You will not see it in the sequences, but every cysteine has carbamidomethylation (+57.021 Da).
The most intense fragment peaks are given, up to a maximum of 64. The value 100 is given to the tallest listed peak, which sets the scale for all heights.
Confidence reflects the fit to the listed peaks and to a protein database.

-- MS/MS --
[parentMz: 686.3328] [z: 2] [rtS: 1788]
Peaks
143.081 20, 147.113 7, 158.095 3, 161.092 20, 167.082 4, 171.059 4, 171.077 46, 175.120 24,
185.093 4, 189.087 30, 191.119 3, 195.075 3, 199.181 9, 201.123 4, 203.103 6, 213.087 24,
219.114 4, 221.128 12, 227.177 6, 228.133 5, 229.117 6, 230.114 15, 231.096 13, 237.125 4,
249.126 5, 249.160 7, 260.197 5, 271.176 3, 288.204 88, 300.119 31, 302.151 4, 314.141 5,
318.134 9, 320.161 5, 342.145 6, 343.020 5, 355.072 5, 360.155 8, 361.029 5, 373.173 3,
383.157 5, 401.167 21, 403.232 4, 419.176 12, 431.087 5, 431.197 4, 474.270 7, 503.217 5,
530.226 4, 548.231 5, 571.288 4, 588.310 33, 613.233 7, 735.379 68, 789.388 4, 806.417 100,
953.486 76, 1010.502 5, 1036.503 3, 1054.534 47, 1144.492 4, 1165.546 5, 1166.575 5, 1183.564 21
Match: STETFAFNADIR
Match probability: 99%
Modified residues: none
Chemical formula: C60H90N16O21
Calculated mass: 1370.6466 Da
Explained intensity: 78%
Bonds covered: 10 of 11
Stretches of unproven order: S1-T2
Fragment matches: {"y(1)-NH3": 158.10, "a(2)": 161.09, "b(2)-H2O": 171.08, "y(1)": 175.12, "b(2)": 189.09, "FA-CO internal": 191.12, "DI-CO internal": 201.12, "TE-CO internal": 203.10, "TE-H2O internal": 213.09, "FA internal": 219.11, "TF-CO internal": 221.13, "DI internal": 229.12, "TE internal": 231.10, "TF internal": 249.13, "y(2)-NH3": 271.18, "y(2)": 288.20, "b(3)-H2O": 300.12, "TFA-H2O internal": 302.15, "b(3)": 318.13, "TFA internal": 320.16, "b(4)-H2O": 401.17, "y(3)": 403.23, "b(4)": 419.18, "y(4)": 474.27, "b(5)-H2O": 548.23, "y(5)-NH3": 571.29, "y(5)": 588.31, "y(6)": 735.38, "y(7)-NH3": 789.39, "y(7)": 806.42, "y(8)": 953.49, "y(9)": 1054.53}

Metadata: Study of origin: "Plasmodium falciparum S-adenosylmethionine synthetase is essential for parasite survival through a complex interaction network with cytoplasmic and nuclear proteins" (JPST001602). Experimental condition: organism: Plasmodium falciparum; strain: NF54; extract: streptavidin pull-down of biotinylated proteins; method: nanoLC-MS/MS Orbitrap Exploris 480 DDA positive mode. Digested with trypsin. The spectra were recorded with HCD fragmentation.